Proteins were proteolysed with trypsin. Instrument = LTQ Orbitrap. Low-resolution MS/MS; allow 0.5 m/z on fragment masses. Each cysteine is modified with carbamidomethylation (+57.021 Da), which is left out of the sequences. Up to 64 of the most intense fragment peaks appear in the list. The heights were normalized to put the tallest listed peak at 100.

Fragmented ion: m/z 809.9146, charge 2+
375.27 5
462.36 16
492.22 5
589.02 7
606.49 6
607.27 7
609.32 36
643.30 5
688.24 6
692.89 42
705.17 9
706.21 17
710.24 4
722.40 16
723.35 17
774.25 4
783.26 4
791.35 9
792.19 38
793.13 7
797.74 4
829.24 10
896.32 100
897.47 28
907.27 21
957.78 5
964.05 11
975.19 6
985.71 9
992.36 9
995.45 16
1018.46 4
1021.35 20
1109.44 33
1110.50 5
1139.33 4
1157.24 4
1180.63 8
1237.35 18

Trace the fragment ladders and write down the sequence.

The neutral mass of the precursor (m/z 809.9146, 2+) is 1617.815 Da.

y series | from C-terminus | start H2O + H+ (19.018):
y? 375.27: +356.25 = a gap that this step does not resolve
y? 462.36: +87.09 = S
y? 609.32: +146.96 = F
y? 722.40: +113.08 = L/I
y? 896.32: +173.92 = a gap consistent with S + S
y? 995.45: +99.13 = V
y? 1109.44: +113.99 = N
y? 1180.63: +71.19 = A
y? 1237.35: +56.72 = G
Difference between MH+ and the last y ion: 381.47 = a gap that this step does not resolve

Combined: [381.47]GANV[173.92]LFS[356.25]. These steps give only the mass of each gap. L stands for leucine or isoleucine, which have the same mass.

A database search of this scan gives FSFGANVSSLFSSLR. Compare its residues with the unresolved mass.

FSF weighs 381.169, for the gap of 381.47.
SS weighs 174.064, for the gap of 173.92.
SLR weighs 356.217, for the gap of 356.25.
The peptide's calculated mass is 1617.815 Da.

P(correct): 0.99
Ion assignments: 375.27: y3 | 462.36: y4 | 609.32: y5 | 722.40: y6 | 896.32: y8 | 995.45: y9 | 1109.44: y10 | 1180.63: y11 | 1237.35: y12 | 692.89: y13(2+) | 723.35: b7 | 791.35: y7-18 | 492.22: b5-18 | 607.27: b6-17 | 706.21: b7-17 | 992.36: b10-18 | 705.17: b7-18 or y6-17 | 1110.50: y10 13C